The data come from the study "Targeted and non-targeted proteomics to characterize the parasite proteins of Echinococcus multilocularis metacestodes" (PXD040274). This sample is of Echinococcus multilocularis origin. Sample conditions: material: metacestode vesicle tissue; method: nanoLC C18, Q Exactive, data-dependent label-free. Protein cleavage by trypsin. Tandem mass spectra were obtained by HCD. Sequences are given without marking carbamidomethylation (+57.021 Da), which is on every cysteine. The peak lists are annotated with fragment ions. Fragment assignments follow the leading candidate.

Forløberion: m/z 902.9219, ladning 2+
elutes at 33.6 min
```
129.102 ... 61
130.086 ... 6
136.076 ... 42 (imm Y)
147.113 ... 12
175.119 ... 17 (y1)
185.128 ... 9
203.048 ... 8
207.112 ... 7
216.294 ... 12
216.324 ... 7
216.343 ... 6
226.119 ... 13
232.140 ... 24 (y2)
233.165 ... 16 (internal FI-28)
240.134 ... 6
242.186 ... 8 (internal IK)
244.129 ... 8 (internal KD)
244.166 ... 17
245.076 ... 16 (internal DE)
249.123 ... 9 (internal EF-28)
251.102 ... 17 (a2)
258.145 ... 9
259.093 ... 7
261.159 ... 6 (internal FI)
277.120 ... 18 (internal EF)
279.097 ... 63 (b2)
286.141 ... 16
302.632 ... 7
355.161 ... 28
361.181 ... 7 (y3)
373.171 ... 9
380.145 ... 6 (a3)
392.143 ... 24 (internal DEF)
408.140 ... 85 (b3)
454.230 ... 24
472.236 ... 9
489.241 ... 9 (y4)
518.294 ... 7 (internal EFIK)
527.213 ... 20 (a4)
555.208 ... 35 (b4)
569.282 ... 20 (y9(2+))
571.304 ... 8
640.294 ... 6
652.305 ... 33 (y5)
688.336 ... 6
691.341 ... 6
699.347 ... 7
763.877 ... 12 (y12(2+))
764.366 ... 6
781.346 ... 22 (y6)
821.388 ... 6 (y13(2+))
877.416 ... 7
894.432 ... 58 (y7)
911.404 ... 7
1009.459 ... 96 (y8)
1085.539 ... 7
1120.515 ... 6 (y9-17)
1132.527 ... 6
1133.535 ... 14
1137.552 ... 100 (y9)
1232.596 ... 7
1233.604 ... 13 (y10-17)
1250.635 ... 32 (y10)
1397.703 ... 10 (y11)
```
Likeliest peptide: YDEFIKDLEYQEGR [0.99]
Modified residues: none
Theoretical neutral mass: 1803.8315 Da
Precursor mass error: -1.3 ppm
Intensity explained: 70%
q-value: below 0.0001
Protein's organism: Echinococcus multilocularis
Order not fixed by the main ion series: none